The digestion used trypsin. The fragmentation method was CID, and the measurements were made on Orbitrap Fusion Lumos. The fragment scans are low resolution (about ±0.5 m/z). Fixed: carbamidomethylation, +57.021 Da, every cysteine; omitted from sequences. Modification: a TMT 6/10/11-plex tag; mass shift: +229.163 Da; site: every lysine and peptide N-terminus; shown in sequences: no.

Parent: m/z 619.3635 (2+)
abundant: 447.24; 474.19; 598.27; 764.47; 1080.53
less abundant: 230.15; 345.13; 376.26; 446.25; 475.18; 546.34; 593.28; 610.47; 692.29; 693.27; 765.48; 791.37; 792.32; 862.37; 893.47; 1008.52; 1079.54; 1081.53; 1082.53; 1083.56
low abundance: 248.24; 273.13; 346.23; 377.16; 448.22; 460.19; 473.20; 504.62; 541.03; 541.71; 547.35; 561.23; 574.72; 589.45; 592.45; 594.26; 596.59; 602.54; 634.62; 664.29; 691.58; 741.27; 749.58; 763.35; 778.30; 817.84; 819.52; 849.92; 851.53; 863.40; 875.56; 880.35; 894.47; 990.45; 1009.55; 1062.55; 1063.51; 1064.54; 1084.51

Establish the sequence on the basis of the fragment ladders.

Precursor (2+) at m/z 619.3635: neutral mass 1236.712 Da.

y ions: C-terminus first, starting mass water plus a proton (19.018):
y1 376.26: +357.24 = K(+229.16)
y2 447.24: +70.98 = A
y3 546.34: +99.10 = V
y5 764.47: +218.13 = a gap consistent with A + F, or A + M(+15.99), or M + S
y6 893.47: +129.00 = E
From the last y ion to the intact peptide (MH+): 344.25 = D with the terminal +229.16

b ladder as read from the N-terminus, with a proton (1.007) as the base:
b1 345.13: +344.12 = D with the terminal +229.16
b2 474.19: +129.06 = E
b4 692.29: +218.10 = a gap consistent with A + F, or A + M(+15.99), or M + S
b5 791.37: +99.08 = V
b6 862.37: +71.00 = A
From the last b ion up to MH+ less water: 357.34 = K(+229.16)

From these steps alone: DE(218.10 Da)VAK.

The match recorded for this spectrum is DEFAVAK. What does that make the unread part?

Gap 218.10 -> FA (218.106)
The peptide's calculated mass is 1236.712 Da.

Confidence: strong, 90%
Annotation: y2 at 447.24, b2 at 474.19, y5 at 764.47, b4 at 692.29, b5 at 791.37, y3 at 546.34, b1 at 345.13, y1 at 376.26, y6 at 893.47, b6 at 862.37, p-H2O++ at 610.47, y5 M+1 at 765.48, a2 at 446.25, a3 at 593.28, b4 M+1 at 693.27, b2 M+1 at 475.18, b5 M+1 at 792.32, y2 M+1 at 448.22, y6 M+1 at 894.47, a4 at 664.29, y3 M+1 at 547.35, b6 M+1 at 863.40, a5 at 763.35, y1 M+1 at 377.16, y6-H2O at 875.56